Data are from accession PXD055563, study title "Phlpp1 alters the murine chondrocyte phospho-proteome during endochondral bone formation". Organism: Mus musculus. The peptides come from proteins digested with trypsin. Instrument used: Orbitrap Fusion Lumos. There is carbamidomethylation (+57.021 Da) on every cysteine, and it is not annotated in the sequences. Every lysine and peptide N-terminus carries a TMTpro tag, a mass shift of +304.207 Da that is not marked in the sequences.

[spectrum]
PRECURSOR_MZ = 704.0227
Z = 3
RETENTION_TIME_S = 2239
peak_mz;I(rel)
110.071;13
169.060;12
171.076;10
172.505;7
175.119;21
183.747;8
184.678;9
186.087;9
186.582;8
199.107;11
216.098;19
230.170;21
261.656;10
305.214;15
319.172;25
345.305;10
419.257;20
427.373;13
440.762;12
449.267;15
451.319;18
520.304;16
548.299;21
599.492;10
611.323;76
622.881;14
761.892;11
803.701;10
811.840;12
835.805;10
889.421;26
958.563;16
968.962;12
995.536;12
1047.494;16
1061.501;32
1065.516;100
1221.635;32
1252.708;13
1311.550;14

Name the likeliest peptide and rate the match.
NEPEDPEDKEGSR
Est. probability: 99%
Other possibilities: none in contention

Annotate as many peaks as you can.
175.119 is y1 +R | 319.172 is y3 +GS | 440.762 is y5++ +KE | 995.536 is y6 +D | 1221.635 is y8 +PE | 611.323 is y8++ | 419.257 is b1 +N | 548.299 is b2 +E | 889.421 is b5 +PED | 216.098 is y4-NH3++ | 520.304 is a2 | 305.214 is tag ion

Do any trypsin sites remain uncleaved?
The sequence shows 1: after K9.